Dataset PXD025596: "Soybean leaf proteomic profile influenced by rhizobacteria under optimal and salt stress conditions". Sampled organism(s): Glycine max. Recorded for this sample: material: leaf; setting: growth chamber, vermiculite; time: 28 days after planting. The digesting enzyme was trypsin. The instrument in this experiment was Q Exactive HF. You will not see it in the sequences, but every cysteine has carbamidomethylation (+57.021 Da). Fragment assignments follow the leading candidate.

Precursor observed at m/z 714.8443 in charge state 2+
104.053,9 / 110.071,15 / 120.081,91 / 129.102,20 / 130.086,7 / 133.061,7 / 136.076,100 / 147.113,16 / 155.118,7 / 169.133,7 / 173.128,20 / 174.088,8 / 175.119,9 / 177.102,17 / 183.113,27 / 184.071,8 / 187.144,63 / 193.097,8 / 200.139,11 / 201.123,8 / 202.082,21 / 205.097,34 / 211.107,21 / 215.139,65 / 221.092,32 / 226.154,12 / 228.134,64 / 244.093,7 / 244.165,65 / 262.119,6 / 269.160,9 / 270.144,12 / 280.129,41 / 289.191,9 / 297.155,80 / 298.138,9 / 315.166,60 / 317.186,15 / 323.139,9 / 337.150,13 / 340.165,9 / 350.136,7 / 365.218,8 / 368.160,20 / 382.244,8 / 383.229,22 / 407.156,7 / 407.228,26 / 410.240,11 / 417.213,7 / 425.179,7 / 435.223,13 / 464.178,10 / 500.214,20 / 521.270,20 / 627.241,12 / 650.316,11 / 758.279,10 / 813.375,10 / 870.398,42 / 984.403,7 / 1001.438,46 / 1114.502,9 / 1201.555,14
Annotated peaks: y1 +K at 147.113, y2 +P at 244.165, y3 +Y at 407.228, y4 +N at 521.270, y5 +E at 650.316, y6 +Y at 813.375, y7 +G at 870.398, y8 +M at 1001.438, y10 +SI at 1201.555, b2 +IN at 228.134, b3 +S at 315.166, y1-18 at 129.102, y1-17 at 130.086, y2-18 at 226.154, y8-17 at 984.403, b2-17 at 211.107, b3-18 at 297.155, b3-17 at 298.138, b4-18 at 410.240, a2 at 200.139, internal SI-28 at 173.128, internal NS-28 at 174.088, internal SI-18 at 183.113, internal NS-18 at 184.071, internal GY-28 at 193.097, internal SI at 201.123, internal NS at 202.082, internal GY at 221.092, internal EN at 244.093, internal GYE at 350.136, internal YEN at 407.156, internal GYEN at 464.178, imm. M at 104.053, imm. Y at 136.076
Matches:
1. INSIMGYENYPK, probability 0.99
PTMs: none
Elemental formula: C64H97N15O20S
Theoretical neutral mass: 1427.6755 Da
Precursor error: -1.0 ppm
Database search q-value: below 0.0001
Precursor neutral mass: 1427.674 Da